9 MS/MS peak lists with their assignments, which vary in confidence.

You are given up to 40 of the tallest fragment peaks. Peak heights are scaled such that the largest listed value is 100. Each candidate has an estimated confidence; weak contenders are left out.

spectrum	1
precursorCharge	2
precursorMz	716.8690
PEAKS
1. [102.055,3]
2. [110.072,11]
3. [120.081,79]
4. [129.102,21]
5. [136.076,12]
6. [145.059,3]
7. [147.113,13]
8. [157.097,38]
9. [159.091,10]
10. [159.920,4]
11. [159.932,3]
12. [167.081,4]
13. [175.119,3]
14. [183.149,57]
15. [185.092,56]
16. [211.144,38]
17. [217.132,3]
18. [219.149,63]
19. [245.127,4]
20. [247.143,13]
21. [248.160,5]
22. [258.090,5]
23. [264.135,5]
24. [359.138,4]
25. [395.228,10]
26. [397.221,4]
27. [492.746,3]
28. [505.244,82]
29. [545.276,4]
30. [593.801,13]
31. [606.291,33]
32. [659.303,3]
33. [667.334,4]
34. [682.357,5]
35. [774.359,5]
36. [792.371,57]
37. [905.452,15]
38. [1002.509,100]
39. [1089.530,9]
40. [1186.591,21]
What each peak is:
- 147.11: y1
- 248.16: y2
- 505.24: y4
- 606.29: y5
- 792.37: y6
- 905.45: y7
- 1002.51: y8
- 1089.53: y9
- 545.28: y9^2
- 1186.59: y10
- 593.80: y10^2
- 667.33: y11^2
- 247.14: b2
- 129.10: y1-H2O
- 774.36: y6-H2O
- 492.75: y8-H2O^2
- 219.15: a2
- 157.10: int PS-CO
- 167.08: int PS-H2O
- 183.15: int PL-CO
- 185.09: int PS
- 211.14: int PL
- 217.13: int FP-CO
- 245.13: int FP
- 258.09: int PC[Carbamidomethyl]
- 359.14: int TPC[Carbamidomethyl]
- 395.23: int PSPL
- 397.22: int PLW
- 682.36: int PSPLWT
- 120.08: immonium F
- 159.09: immonium W
Proposed peptide: VFPSPLWTPC[Carbamidomethyl]TK (99%)
Matched intensity: 94%

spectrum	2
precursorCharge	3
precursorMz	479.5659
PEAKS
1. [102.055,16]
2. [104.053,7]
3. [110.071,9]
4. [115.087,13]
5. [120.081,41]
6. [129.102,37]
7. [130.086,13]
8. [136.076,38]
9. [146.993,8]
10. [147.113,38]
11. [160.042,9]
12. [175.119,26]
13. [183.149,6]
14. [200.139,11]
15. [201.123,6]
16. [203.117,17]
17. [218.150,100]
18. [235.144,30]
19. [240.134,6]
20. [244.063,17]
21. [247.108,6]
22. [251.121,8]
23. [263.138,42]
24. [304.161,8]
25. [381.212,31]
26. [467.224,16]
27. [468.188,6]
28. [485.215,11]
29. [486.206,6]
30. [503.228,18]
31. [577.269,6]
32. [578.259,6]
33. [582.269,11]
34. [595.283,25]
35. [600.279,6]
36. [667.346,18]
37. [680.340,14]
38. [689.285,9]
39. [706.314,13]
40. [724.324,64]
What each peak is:
- 175.12: y1
- 304.16: y2
- 467.22: y3
- 595.28: y4
- 724.32: y5
- 503.23: b4
- 600.28: b5
- 577.27: y4-H2O
- 578.26: y4-NH3
- 706.31: y5-H2O
- 240.13: b2-H2O
- 485.22: b4-H2O
- 486.21: b4-NH3
- 582.27: b5-H2O
- 102.06: a1
- 104.05: immonium M
- 136.08: immonium Y
Proposed peptide: EKMNPLEQYER (99%)
Matched intensity: 37%

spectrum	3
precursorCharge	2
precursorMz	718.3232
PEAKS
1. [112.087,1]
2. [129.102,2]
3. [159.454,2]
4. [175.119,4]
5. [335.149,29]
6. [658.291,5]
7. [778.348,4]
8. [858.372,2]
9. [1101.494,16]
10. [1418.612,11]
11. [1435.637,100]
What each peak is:
- 175.12: y1
- 335.15: y2
- 778.35: y6
- 658.29: b5
- 858.37: b7
- 1101.49: b9
- 1435.64: prec
- 112.09: immonium R-NH3
Proposed peptide: RAWEDAEKDC[Carbamidomethyl]R (90%)
Matched intensity: 92%

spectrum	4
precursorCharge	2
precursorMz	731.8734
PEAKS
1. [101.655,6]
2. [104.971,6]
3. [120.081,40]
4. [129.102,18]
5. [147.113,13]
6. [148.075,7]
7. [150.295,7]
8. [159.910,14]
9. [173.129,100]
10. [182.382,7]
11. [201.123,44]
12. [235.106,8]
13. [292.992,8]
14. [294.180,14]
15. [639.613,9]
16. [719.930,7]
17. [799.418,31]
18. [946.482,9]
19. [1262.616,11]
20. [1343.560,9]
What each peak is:
- 147.11: y1
- 294.18: y2
- 799.42: y7
- 946.48: y8
- 1262.62: y12
- 201.12: b2
- 129.10: y1-H2O
- 173.13: a2
- 120.08: immonium F
Proposed peptide: SLSGTAFGGFLMFK (90%)
Matched intensity: 76%

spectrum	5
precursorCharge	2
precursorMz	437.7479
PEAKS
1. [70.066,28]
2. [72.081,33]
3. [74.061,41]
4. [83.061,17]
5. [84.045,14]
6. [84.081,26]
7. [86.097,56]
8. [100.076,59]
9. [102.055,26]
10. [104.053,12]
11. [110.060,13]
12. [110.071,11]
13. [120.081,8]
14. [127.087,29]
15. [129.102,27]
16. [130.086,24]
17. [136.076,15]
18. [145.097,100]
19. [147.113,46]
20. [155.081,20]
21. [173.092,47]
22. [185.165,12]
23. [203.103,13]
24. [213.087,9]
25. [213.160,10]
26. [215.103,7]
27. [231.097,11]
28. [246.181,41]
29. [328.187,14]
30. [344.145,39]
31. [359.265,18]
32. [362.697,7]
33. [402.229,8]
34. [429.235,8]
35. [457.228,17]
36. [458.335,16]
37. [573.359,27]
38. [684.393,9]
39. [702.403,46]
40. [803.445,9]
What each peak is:
- 147.11: y1
- 246.18: y2
- 359.27: y3
- 458.34: y4
- 573.36: y5
- 702.40: y6
- 803.45: y7
- 402.23: y7^2
- 173.09: b2
- 129.10: y1-H2O
- 130.09: y1-NH3
- 684.39: y6-H2O
- 155.08: b2-H2O
- 145.10: a2
- 429.24: prec-NH3^2
- 185.17: int VL-CO
- 203.10: int TE-CO
- 213.09: int TE-H2O
- 213.16: int VL
- 215.10: int DV
- 231.10: int TE
- 328.19: int DVL
- 344.15: int EDV
- 457.23: int EDVL
- 72.08: immonium V
- 74.06: immonium T
- 84.05: immonium E-H2O
- 84.08: immonium K-NH3
- 86.10: immonium L/I
- 102.06: immonium E
Proposed peptide: ATEDVLVK (99%)
Matched intensity: 80%

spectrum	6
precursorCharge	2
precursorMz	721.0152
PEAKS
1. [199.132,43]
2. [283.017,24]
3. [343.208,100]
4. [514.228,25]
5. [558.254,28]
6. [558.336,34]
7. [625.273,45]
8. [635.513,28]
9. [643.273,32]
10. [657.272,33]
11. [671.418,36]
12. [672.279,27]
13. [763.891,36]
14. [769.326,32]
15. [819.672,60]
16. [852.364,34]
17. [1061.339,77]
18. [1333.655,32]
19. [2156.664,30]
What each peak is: -
Proposed peptide: no reliable match

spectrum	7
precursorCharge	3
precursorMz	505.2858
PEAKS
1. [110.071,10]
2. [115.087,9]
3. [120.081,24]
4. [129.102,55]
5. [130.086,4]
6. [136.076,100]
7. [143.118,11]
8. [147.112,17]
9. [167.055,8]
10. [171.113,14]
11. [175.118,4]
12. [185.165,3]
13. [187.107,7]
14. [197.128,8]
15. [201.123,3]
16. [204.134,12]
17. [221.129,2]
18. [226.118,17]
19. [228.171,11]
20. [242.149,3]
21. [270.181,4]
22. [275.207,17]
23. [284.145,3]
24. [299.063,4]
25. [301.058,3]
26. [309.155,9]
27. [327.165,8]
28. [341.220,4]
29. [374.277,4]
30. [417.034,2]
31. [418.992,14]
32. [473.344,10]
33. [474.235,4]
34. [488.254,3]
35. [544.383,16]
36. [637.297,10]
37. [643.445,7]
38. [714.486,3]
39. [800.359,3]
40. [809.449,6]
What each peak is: -
Proposed peptide: unidentified

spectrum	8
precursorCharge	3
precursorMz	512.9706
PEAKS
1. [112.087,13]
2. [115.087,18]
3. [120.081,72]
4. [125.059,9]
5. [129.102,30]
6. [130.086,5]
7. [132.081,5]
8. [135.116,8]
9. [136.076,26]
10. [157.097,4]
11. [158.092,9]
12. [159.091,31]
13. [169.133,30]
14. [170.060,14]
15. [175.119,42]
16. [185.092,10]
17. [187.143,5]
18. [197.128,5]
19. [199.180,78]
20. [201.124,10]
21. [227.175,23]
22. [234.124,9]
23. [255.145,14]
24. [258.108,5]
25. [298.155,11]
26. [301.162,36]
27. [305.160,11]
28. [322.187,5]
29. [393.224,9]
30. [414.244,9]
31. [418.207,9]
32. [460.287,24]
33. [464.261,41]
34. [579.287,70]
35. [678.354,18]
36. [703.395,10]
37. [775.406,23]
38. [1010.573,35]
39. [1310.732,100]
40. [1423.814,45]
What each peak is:
- 175.12: y1
- 1010.57: y9
- 1310.73: y12
- 1423.81: y13
- 227.18: b2
- 158.09: y1-NH3
- 255.15: y2-NH3
- 199.18: a2
- 201.12: int LS
- 301.16: int SGR
- 414.24: int LSGR
- 112.09: immonium R-NH3
- 120.08: immonium F
Proposed peptide: ILSGRPPLGFLNPR (60%) / other (40%)

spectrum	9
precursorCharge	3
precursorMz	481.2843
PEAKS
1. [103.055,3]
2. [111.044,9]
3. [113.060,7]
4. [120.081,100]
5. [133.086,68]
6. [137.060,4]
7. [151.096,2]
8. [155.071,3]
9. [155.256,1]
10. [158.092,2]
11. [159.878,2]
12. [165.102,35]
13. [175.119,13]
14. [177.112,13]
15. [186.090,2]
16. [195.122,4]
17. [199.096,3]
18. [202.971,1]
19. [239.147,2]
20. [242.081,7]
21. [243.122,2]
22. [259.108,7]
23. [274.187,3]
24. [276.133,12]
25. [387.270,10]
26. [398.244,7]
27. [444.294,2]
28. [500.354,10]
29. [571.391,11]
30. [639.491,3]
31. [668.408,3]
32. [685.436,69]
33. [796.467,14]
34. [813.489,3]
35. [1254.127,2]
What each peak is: -
Proposed peptide: unidentified

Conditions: The specimen is from Homo sapiens. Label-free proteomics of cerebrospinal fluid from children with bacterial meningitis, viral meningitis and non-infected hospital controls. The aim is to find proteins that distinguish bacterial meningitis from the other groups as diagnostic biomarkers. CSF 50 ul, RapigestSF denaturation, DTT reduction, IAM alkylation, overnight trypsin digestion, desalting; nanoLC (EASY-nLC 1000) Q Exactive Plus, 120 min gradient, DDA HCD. Proteolytic enzyme: trypsin. Note that fragments of known charge are reported as if singly charged.